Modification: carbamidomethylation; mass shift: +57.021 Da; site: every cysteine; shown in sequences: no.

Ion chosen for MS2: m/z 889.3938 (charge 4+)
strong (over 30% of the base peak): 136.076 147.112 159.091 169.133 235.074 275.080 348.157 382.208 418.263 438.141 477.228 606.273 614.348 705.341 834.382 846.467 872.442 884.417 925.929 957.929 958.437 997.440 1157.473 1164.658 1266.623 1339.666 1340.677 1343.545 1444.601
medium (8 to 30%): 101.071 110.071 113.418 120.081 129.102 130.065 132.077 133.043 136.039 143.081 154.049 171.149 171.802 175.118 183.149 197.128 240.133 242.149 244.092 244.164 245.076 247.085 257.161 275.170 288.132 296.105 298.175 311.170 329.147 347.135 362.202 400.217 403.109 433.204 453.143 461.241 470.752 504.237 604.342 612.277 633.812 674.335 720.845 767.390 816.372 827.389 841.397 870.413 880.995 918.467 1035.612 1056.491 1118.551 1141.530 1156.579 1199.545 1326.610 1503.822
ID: SM[Oxidation]LLNYQHHWIVDNM[Oxidation]PVTWCYEVEDSQK
Confidence in the match: 90%
Not ruled out: none found
Theoretical neutral mass: 3553.5741 Da
Organism: Mus musculus
Observed mass: 3553.546 Da
Ions assigned:
147.112 → y_1
275.170 → y_2
362.202 → y_3
477.228 → y_4
606.273 → y_5
705.341 → y_6
834.382 → y_7
997.440 → y_8
1157.473 → y_9
1343.545 → y_10
1444.601 → y_11
235.074 → b_2
348.157 → b_3
461.241 → b_4
1326.610 → b_10
827.389 → b_13++
884.417 → b_14++
957.929 → b_15++
1199.545 → b_19++
129.102 → y_1-H2O
257.161 → y_2-H2O
816.372 → y_7-H2O
169.133 → int PV-CO
197.128 → int PV
245.076 → int ED
288.132 → int TW
298.175 → int PVT
329.147 → int VDN
453.143 → int CYE
101.071 → immonium Q
110.071 → immonium H
133.043 → immonium C(cam)
136.076 → immonium Y
159.091 → immonium W
958.437 → b_15++ isotope

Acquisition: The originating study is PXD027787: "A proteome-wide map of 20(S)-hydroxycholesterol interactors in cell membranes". Taxonomy: Mus musculus. A biotinylated, photoreactive chemoproteomics probe mimicking the osteogenic oxysterol 20(S)-hydroxycholesterol was used to map its protein interactors in membranes of living mouse fibroblasts. Probe pulldowns with competition by 20(S)-hydroxycholesterol and related sterols were quantified by TMT multiplexing or label-free analysis. Sample conditions: strain: NIH3T3; material: cell lysate; extract: biotinylated 20(S)-hydroxycholesterol probe pulldown. Digestion protease: trypsin. The spectra were recorded with HCD fragmentation.